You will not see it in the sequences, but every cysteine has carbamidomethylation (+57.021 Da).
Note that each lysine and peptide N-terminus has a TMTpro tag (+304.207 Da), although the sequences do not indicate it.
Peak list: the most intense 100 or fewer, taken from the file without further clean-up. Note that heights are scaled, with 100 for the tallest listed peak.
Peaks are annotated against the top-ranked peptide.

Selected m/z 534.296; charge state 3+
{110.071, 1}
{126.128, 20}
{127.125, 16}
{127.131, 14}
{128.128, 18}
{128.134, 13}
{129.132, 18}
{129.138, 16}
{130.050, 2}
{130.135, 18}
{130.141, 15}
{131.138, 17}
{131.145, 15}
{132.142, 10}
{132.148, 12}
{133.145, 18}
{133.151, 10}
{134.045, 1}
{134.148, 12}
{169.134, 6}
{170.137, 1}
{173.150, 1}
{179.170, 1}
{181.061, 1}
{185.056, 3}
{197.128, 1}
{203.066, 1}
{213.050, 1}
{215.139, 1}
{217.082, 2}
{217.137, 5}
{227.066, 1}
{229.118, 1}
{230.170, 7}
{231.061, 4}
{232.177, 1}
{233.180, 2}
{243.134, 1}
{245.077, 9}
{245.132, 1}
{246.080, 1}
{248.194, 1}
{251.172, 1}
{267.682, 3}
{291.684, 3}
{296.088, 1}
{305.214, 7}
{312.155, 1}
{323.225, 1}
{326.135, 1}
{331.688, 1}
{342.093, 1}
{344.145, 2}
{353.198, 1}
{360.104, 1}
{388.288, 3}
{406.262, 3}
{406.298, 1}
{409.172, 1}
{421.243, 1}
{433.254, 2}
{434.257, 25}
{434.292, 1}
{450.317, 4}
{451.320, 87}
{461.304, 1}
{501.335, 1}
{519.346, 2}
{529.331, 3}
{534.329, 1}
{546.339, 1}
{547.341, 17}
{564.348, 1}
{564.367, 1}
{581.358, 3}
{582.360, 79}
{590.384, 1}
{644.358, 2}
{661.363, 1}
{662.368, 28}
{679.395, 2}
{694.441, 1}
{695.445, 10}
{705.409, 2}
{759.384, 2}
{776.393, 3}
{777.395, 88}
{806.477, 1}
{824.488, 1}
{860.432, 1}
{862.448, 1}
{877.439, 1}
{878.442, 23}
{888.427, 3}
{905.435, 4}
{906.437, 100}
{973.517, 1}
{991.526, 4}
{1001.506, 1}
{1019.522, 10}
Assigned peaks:
451.320	y1
582.360	y2
291.684	y2^2
695.445	y3
824.488	y4
434.257	b1
547.341	b2
662.368	b3
777.395	b4
906.437	b5
1019.522	b6
434.292	y1-NH3
564.348	y2-H2O
806.477	y4-H2O
529.331	b2-H2O
644.358	b3-H2O
759.384	b4-H2O
888.427	b5-H2O
1001.506	b6-H2O
406.262	a1
519.346	a2
878.442	a5
991.526	a6
203.066	DD-CO internal
215.139	EL-CO internal
217.082	DE-CO internal
217.137	LM-CO internal
227.066	DE-H2O internal
229.118	LD internal
231.061	DD internal
243.134	EL internal
245.077	DE internal
245.132	LM internal
342.093	DDE-H2O internal
344.145	LDD internal
360.104	DDE internal
305.214	cleaved tag
126.128	reporter ion
127.125	reporter ion
127.131	reporter ion
128.128	reporter ion
128.134	reporter ion
129.132	reporter ion
129.138	reporter ion
130.135	reporter ion
130.141	reporter ion
131.138	reporter ion
131.145	reporter ion
132.142	reporter ion
132.148	reporter ion
133.145	reporter ion
133.151	reporter ion
134.148	reporter ion
246.080	DE internal 13C
Best match: ELDDELMK [99%]
Explained intensity: 92%
Backbone bonds with an ion: 7 of 7
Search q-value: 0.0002
Species: Rattus norvegicus
Measured neutral mass: 1599.866 Da

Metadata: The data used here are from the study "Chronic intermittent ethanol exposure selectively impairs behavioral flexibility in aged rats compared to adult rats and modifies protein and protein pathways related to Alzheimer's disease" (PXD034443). Organism(s): Rattus norvegicus. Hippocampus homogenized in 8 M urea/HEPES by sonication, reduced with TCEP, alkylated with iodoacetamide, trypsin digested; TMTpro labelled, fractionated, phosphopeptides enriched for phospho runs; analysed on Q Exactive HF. Experimental condition: material: hippocampus; time: young adult (8 weeks old at start); tmt mix: ethanol gavage and water gavage rats; fraction: 13. Peptides were produced with trypsin as the protease. Recorded on Q Exactive HF.